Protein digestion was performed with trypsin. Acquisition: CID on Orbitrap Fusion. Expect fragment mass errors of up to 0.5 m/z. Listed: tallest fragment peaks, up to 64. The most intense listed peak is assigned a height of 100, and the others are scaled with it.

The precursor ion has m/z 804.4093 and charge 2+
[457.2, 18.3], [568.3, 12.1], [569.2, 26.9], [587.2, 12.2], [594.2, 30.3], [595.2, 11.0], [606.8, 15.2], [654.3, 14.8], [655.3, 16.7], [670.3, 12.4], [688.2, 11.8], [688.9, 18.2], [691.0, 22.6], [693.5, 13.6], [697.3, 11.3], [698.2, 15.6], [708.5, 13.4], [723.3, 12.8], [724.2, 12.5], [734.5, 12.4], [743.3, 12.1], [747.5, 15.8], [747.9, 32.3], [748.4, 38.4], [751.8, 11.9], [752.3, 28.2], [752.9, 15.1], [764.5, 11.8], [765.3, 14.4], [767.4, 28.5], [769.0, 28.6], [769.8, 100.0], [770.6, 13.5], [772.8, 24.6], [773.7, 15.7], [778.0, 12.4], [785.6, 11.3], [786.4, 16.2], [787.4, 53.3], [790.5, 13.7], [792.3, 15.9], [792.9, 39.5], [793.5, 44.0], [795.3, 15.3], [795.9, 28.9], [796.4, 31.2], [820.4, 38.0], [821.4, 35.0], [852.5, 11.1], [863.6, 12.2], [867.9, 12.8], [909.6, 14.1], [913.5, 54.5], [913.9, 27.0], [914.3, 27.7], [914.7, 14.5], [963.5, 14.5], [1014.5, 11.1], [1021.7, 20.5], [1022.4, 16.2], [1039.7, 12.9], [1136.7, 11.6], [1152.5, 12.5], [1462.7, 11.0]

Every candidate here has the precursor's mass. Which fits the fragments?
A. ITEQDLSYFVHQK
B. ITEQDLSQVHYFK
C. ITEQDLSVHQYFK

Candidate B. In terms of matched b and y ions, the counts are 8 for A, 12 for B and 9 for C.

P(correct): 99%
Interpreted peaks:
y3 457.2
b5 587.2
y4 594.2
y4 13C 595.2
y12^2+ 747.9
b7 787.4
precursor-H2O^2+ 795.3
y6 821.4
b9 1014.5
y8 1021.7
y9 1136.7